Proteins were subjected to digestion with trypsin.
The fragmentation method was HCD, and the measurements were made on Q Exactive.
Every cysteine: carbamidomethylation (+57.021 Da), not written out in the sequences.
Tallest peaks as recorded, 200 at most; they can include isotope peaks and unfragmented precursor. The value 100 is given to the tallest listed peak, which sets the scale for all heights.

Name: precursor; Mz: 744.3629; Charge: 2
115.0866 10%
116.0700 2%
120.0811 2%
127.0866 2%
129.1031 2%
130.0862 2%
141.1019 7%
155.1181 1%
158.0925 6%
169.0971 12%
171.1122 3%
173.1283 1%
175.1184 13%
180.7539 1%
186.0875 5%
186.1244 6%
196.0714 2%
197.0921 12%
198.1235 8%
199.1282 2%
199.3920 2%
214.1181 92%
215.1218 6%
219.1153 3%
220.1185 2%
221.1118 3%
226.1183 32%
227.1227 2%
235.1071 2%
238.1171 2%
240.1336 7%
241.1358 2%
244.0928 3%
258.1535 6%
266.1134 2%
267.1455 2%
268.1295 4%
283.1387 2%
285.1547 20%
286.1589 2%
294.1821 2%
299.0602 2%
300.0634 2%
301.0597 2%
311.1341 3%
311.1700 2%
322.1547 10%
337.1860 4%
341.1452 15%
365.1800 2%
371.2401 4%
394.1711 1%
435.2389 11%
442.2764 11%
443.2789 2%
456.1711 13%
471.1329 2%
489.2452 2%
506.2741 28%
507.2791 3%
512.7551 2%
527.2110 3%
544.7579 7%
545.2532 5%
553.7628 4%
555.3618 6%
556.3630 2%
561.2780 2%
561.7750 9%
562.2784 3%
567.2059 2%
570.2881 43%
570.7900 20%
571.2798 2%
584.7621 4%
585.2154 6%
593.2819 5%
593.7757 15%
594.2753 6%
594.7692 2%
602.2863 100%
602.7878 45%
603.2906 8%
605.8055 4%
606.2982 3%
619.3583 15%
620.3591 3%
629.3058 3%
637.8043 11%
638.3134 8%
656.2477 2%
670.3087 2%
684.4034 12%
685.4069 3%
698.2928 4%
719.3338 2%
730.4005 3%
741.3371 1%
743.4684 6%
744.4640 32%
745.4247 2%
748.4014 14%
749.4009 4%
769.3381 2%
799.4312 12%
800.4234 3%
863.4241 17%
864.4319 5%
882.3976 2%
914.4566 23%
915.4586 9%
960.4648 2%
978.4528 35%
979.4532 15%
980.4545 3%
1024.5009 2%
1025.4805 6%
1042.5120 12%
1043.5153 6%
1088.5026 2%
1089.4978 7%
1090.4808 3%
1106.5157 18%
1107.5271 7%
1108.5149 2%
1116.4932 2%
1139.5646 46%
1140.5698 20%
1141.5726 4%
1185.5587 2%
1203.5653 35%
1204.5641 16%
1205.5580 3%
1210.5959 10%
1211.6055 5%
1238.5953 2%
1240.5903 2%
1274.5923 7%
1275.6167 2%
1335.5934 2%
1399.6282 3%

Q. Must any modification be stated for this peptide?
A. Yes, list oxidation on M12.

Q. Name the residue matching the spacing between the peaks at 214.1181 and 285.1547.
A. The interval measures 71.0366 and matches alanine (A), residue mass 71.0371.

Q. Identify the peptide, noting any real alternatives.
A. VNAPQDDEIALM[Oxidation]R (prob. 0.99)

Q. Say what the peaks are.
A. y_1 at 175.1184; y_2 at 322.1547; y_3 at 435.2389; y_4 at 506.2741; y_5 at 619.3583; y_6 at 748.4014; y_7 at 863.4241; y_8 at 978.4528; y_9 at 1106.5157; y_9++ at 553.7628; y_10 at 1203.5653; y_10++ at 602.2863; y_11 at 1274.5923; y_11++ at 637.8043; b_2 at 214.1181; b_3 at 285.1547; y_1-NH3 at 158.0925; y_2-CH4SO at 258.1535; y_3-CH4SO at 371.2401; y_4-CH4SO at 442.2764; y_4-NH3 at 489.2452; y_5-CH4SO at 555.3618; y_6-CH4SO at 684.4034; y_7-CH4SO at 799.4312; y_8-CH4SO at 914.4566; y_9-CH4SO at 1042.5120; y_9-H2O at 1088.5026; y_9-H2O++ at 544.7579; y_10-CH4SO at 1139.5646; y_10-H2O at 1185.5587; y_10-CH4SO++ at 570.2881; y_10-H2O++ at 593.2819; y_10-NH3++ at 593.7757; y_11-CH4SO at 1210.5959; y_11-CH4SO++ at 605.8055; b_2-NH3 at 197.0921; b_3-H2O at 267.1455; b_3-NH3 at 268.1295; b_4-NH3 at 365.1800; a_2 at 186.1244; int AP-CO at 141.1019; int AP at 169.0971; int NA at 186.0875; int PQ-CO at 198.1235; int PQ at 226.1183; int QD at 244.0928; int NAP at 283.1387; int PQD at 341.1452; int PQDD at 456.1711; int PQDDE at 585.2154; int PQDDEI at 698.2928; int PQ-CO isotope at 199.1282; b_2 isotope at 215.1218; int PQ isotope at 227.1227; b_3 isotope at 286.1589; y_4-CH4SO isotope at 443.2789; y_4 isotope at 507.2791; y_5-CH4SO isotope at 556.3630; y_10-CH4SO++ isotope at 570.7900; y_10-NH3++ isotope at 594.2753; y_10++ isotope at 602.7878; y_10++ 2nd isotope at 603.2906; y_5 isotope at 620.3591; y_6-CH4SO isotope at 685.4069; y_6 isotope at 749.4009; y_7 isotope at 864.4319; y_8-CH4SO isotope at 915.4586; y_8 isotope at 979.4532; y_8 2nd isotope at 980.4545; y_9-CH4SO isotope at 1043.5153; y_9 isotope at 1107.5271; y_10-CH4SO isotope at 1140.5698; y_10-CH4SO 2nd isotope at 1141.5726; y_10 isotope at 1204.5641; y_10 2nd isotope at 1205.5580; y_11-CH4SO isotope at 1211.6055

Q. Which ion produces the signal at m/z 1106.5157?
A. m/z 1106.5157 is y_9: the last 9 residues (QDDEIALMR), charge 1+.

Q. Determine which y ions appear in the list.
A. y1, y2, y3, y4, y5, y6, y7, y8, y9, y10 and y11.

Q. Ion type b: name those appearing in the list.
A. b2 and b3.